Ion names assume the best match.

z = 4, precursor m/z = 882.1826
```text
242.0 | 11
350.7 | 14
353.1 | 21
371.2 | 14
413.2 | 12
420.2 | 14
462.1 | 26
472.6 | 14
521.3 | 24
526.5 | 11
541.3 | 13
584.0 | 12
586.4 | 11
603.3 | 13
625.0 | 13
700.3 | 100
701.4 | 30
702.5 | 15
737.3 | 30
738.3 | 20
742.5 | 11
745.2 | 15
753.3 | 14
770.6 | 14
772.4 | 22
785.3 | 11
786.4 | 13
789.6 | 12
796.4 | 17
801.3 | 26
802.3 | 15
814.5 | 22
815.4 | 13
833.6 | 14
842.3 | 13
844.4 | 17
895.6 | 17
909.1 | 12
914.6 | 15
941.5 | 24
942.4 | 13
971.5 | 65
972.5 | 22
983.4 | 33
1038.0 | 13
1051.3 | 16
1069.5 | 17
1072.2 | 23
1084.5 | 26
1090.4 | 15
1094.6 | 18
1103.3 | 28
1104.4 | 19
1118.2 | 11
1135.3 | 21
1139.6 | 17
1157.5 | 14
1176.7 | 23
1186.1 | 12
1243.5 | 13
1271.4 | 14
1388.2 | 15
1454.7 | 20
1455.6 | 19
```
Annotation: none made
Proposed peptide: no confident match

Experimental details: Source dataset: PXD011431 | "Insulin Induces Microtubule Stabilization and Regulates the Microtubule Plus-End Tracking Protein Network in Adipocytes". The study covers Rattus norvegicus and Mus musculus. Fragment masses are of low resolution, good to about 0.5 m/z.